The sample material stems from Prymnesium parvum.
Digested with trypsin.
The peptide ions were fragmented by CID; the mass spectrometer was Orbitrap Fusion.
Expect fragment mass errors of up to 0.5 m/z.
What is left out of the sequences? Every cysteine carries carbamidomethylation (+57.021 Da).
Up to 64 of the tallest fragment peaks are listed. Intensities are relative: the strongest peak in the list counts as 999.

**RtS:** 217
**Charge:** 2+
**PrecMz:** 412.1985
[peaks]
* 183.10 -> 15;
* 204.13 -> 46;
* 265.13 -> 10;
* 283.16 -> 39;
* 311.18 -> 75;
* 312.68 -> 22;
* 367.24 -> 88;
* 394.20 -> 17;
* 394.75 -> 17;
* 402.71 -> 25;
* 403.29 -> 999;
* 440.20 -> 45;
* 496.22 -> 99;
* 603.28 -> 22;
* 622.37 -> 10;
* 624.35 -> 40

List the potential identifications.
QAGAEYGK
Reliability: very high

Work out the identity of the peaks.
precursor-18^2 403.29, y(4) 496.22, y(3) 367.24, b(4)-17 311.18, y(2) 204.13, b(5)-17 440.20, y(6) 624.35, b(6)-17 603.28, y(6)^2 312.68, b(2)-17 183.10